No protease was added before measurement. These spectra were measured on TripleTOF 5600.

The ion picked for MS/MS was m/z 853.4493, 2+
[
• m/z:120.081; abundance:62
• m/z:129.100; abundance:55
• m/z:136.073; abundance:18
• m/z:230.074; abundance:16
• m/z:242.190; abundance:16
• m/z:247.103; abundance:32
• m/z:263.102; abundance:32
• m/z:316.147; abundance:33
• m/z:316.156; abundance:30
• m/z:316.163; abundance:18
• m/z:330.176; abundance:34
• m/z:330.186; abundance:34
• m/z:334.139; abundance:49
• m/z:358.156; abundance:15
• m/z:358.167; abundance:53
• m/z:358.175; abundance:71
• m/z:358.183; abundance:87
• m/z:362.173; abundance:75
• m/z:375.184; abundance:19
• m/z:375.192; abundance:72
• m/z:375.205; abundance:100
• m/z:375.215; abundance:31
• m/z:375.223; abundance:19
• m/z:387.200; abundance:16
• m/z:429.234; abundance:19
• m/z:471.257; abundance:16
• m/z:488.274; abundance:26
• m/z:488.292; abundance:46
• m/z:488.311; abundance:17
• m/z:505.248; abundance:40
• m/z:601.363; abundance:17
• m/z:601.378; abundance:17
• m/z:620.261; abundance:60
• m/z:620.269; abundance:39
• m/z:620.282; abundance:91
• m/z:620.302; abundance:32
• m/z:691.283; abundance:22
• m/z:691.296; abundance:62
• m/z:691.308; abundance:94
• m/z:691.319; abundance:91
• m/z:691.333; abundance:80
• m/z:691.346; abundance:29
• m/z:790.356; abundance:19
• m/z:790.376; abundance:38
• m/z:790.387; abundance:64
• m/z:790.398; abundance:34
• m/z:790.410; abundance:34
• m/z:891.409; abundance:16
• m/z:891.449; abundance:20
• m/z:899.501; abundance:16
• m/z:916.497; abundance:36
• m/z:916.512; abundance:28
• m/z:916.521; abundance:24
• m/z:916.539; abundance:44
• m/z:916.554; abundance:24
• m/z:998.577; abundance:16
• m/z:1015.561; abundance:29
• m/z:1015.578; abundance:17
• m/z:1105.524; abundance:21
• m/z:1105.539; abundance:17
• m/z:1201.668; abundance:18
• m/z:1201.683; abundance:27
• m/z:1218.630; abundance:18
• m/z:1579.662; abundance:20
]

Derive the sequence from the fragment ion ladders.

Neutral precursor mass: 1704.884 Da, from m/z 853.4493 at charge 2+.

y series, C-terminal residue first, counted from water plus a proton (19.018):
y2 247.103: +228.085 = tentatively M + P, or N + N, order unknown
y3 375.205: +128.102 = K
y4 488.274: +113.069 = L/I
y5 601.363: +113.089 = L/I
y? 916.512: +315.149 = a stretch that the mass alone does not identify
y? 1015.578: +99.066 = V
Step from the last y ion to MH+: 690.31 = a stretch that the mass alone does not identify

For the b series, read from the N-terminus and start from a proton (1.007):
b? 358.175: +357.168 = a stretch that the mass alone does not identify
b? 505.248: +147.073 = F
b? 620.269: +115.021 = D
b? 691.308: +71.039 = A
b? 790.376: +99.068 = V
b? 891.409: +101.033 = T
b? 1105.524: +214.115 = tentatively D + V, or L/I + T, order unknown

That gives [357.168]FDAVT[214.115]LLK[228.085]; these steps do not settle the rest. Each L may be isoleucine.

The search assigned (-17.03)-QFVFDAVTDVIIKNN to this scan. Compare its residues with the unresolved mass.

The gap of 357.168 is (-17.03)-QFV, calculated 357.169.
The gap of 214.115 is DV, calculated 214.095.
The gap of 228.085 is NN, calculated 228.086.
Calculated mass 1704.872 Da; observed 1704.884 Da.

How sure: 99%
Identified fragments: 247.103 -> y2; 375.205 -> y3; 488.274 -> y4; 601.363 -> y5; 916.512 -> y8; 1015.578 -> y9; 1201.668 -> y11; 358.175 -> b3; 505.248 -> b4; 620.269 -> b5; 691.308 -> b6; 790.376 -> b7; 891.409 -> b8; 1105.524 -> b10; 1218.630 -> b11; 230.074 -> y2-NH3; 471.257 -> y4-NH3; 899.501 -> y8-NH3; 998.577 -> y9-NH3; 330.186 -> a3; 316.147 -> int VTD; 334.139 -> int FDA; 362.173 -> int VFD; 429.234 -> int TDVI; 120.081 -> immonium F